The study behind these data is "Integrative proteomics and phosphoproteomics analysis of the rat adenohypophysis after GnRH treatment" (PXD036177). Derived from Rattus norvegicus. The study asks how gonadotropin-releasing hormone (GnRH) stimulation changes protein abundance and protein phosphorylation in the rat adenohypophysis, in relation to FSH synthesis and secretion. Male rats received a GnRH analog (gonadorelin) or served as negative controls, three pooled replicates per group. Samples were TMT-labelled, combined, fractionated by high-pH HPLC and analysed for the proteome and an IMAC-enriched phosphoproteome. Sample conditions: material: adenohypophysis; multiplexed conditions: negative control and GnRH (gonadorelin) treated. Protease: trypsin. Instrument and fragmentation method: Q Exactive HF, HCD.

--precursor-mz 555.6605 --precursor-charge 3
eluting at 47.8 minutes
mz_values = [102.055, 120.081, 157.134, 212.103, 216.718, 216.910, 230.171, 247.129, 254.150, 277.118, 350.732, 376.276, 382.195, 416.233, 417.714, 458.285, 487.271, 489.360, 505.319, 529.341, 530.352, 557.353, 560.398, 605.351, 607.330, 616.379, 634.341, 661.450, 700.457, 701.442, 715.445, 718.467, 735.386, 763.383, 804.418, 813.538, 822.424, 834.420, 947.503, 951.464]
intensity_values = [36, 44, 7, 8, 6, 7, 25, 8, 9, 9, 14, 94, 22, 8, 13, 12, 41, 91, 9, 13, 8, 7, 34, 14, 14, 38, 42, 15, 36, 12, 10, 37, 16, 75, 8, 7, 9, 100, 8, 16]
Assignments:
m/z 376.276: y1 +K[TMT6plex]
m/z 489.360: y2 +L
m/z 560.398: y3 +A
m/z 661.450: y4 +T
m/z 718.467: y5 +G
m/z 416.233: b2 +[TMT6plex]-DA
m/z 487.271: b3 +A
m/z 634.341: b4 +F
m/z 763.383: b5 +E
m/z 834.420: b6 +A
m/z 947.503: b7 +L
m/z 700.457: y5-H2O
m/z 701.442: y5-NH3
m/z 350.732: y5-H2O^2+
m/z 813.538: y6-H2O
m/z 735.386: a5
m/z 277.118: int FE
m/z 102.055: Imm-E
m/z 120.081: Imm-F
m/z 230.171: cleaved tag
Proposed peptide: [TMT6plex]-DAAFEALGTALK[TMT6plex]
Estimated confidence: near certain
Molecular formula: C70[13C]8H127N15[15N]2O22
Calculated monoisotopic mass: 1663.9551 Da
Backbone bonds with an ion: 10 of 11
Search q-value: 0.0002
Protein's organism: Rattus norvegicus
Order not shown by the fragments: D1-A2